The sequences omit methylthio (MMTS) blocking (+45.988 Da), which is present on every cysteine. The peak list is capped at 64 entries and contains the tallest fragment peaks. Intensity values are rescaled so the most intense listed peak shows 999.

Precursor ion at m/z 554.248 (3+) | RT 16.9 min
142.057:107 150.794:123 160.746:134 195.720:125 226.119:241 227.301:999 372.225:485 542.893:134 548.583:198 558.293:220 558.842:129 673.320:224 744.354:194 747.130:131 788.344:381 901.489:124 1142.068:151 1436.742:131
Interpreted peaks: y3 +PQK 372.23 | y5 +GE 558.29 | y6 +D 673.32 | y7 +D 788.34 | b7 744.35 | int. PQ 226.12
Call: KKEEDGGEDDGEPQK, probability 90%
Modifications: none; Share of listed intensity explained: 41%; Cleavages seen: 5 of 14; Neutral mass: 1659.722 Da

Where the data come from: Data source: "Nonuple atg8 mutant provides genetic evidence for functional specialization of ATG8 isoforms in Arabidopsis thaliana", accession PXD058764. Species sampled: Arabidopsis thaliana. Sample details: strain: Col-0; material: seedlings, 7-day-old; extract: streptavidin pull-down of biotinylated proteins, on-bead trypsin digest. The protease here was trypsin. Instrument: Orbitrap Exploris 480 (fragmentation by HCD).